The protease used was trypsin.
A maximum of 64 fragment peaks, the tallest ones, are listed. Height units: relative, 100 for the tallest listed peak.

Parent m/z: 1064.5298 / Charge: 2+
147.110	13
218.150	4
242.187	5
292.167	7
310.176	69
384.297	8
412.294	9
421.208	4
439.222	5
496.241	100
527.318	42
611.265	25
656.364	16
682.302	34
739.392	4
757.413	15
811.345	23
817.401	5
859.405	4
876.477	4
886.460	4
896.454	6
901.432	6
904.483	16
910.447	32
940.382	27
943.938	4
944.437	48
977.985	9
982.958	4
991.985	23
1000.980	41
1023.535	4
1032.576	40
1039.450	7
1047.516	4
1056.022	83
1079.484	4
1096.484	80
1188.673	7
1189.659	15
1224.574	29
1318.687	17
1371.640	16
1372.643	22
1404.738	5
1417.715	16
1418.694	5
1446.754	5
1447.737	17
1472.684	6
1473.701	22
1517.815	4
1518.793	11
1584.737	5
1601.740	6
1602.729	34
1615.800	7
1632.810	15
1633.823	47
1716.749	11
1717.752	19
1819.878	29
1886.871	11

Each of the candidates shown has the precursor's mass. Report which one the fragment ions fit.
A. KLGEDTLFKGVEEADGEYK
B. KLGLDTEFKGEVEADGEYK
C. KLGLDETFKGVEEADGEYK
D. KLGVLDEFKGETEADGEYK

C (KLGLDETFKGVEEADGEYK). Counting the matched b and y ions gives 22 for A, 24 for B, 28 for C and 13 for D.

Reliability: 99%
Identified fragments: {"y1": 147.110, "b2": 242.187, "y2-H2O": 292.167, "y2": 310.176, "a4": 384.297, "b4": 412.294, "y3-H2O": 421.208, "y3": 439.222, "y4": 496.241, "b5": 527.318, "y5": 611.265, "b6": 656.364, "y6": 682.302, "b7-H2O": 739.392, "b7": 757.413, "y7": 811.345, "b8-H2O": 886.460, "b17-NH3++": 901.432, "b8": 904.483, "y8": 940.382, "y17++": 943.938, "b18-NH3++": 982.958, "b9": 1032.576, "y9": 1039.450, "precursor-NH3++": 1056.022, "y10": 1096.484, "b11": 1188.673, "y11": 1224.574, "y12": 1371.640, "y12 13C": 1372.643, "b13": 1446.754, "y13": 1472.684, "b14": 1517.815, "y14-NH3": 1584.737, "y14": 1601.740, "b15-NH3": 1615.800, "b15": 1632.810, "y15": 1716.749, "y15 13C": 1717.752, "y17": 1886.871}